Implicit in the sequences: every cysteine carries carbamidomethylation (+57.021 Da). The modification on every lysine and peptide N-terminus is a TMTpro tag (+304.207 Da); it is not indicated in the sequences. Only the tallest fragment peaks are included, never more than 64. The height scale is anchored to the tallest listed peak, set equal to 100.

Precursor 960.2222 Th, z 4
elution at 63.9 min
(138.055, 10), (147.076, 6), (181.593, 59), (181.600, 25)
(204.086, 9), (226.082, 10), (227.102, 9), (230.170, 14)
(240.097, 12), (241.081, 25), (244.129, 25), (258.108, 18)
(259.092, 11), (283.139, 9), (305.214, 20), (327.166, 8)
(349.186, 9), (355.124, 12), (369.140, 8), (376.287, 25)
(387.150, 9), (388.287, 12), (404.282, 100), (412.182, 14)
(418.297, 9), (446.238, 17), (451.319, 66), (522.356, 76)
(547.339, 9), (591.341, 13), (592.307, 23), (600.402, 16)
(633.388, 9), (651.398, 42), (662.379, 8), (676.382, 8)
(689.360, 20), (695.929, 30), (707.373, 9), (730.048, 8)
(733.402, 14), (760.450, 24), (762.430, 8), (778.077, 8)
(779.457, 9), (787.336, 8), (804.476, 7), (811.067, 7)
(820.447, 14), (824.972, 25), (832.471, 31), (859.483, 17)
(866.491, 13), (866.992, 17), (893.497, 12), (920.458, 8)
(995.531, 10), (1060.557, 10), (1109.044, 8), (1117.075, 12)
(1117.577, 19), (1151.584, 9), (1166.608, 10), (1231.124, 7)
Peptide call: VPVSGDVKEET(ph)EEENVEQEENQEAK
P(correct): 99%
Mods: phosphorylation on T11 | Elemental formula: C140[13C]21H261N34[15N]6O64P | Precursor error: -1.7 ppm | Explained intensity: 61% | Cleavages seen: 13 of 24 | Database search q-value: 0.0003 | Source protein: Nebulette (Nebl, Q0II04) | Residues: 3-27 | Taxon: Mus musculus
Annotated peaks: 404.282 b1 | 522.356 y2 | 451.319 y1 | 651.398 y3 | 695.929 b8²⁺ | 824.972 b10²⁺ | 241.081 int EE-H2O | 376.287 a1 | 244.129 int VSG | 760.450 b9²⁺ | 305.214 tag ion | 1117.577 b15-H3PO4²⁺ M+1 | 258.108 int EQ | 866.992 b11-H3PO4²⁺ M+1 | 859.483 b6 | 600.402 b3 | 866.491 b11-H3PO4²⁺ | 893.497 y5 | 240.097 int EQ-H2O | 1117.075 b15-H3PO4²⁺ | 259.092 int EE | 1166.608 b16-H3PO4²⁺ | 995.531 b13-H3PO4²⁺ | 779.457 y4 | 1151.584 y7 | 387.150 int EQE | 633.388 y3-H2O | 1109.044 b14²⁺ | 369.140 int EQE-H2O | 762.430 y4-NH3 | 1231.124 b17-H3PO4²⁺

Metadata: The material is from Mus musculus. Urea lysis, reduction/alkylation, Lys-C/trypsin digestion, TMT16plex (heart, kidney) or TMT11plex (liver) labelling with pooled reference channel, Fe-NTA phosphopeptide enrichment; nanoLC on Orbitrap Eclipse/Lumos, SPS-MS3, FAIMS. Protease used: trypsin. Fragmentation technique: HCD.